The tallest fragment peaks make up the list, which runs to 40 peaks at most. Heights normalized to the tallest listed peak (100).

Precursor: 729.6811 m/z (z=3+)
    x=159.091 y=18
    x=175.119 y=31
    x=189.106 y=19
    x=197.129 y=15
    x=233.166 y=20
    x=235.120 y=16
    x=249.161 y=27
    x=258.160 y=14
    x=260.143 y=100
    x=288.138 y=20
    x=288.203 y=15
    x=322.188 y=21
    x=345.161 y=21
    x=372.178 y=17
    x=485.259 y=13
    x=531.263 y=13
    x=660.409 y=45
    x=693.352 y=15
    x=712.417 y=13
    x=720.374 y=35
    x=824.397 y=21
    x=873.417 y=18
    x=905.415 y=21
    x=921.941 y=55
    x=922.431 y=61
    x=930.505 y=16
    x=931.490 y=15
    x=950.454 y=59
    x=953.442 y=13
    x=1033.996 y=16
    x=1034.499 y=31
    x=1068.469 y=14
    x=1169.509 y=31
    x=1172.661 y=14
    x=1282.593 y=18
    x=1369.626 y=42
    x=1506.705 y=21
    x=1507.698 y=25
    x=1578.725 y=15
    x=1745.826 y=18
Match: C[+71.0371]LGPPAAHSLSEEMELEFR
Certainty: firm, 99%
Modified residues: propionamide on C1
Elemental formula: C94H147N25O31S2
Monoisotopic mass: 2186.0136 Da
Precursor mass error: +3.6 ppm
Protein's organism: Homo sapiens
Measured neutral mass: 2186.021 Da
Order taken from the database: C1-L2, P5-A7, S11-E12, E15-E17
Ion assignments:
| m/z | ion |
|---|---|
| 260.143 | a2 |
| 950.454 | y17++ |
| 921.941 | y16++ |
| 1369.626 | y11 |
| 175.119 | y1 |
| 1169.509 | y9 |
| 1507.698 | y12 isotope |
| 345.161 | b3 |
| 322.188 | y2 |
| 824.397 | y6 |
| 1506.705 | y12 |
| 905.415 | b9 |
| 288.138 | b2 |
| 1282.593 | y10 |
| 873.417 | y15++ |
| 1745.826 | y15 |
| 372.178 | internal ELE |
| 693.352 | y5 |
| 953.442 | y7 |

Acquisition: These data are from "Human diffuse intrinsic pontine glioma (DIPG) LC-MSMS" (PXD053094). Taxon: Homo sapiens. Conditions of this sample: material: anti-Flag immunoprecipitate from whole-cell lysate; extract: Flag affinity pull-down, SDS-PAGE gel bands. Protease for the digest: trypsin. Recorded with HCD fragmentation (instrument: Q Exactive HF).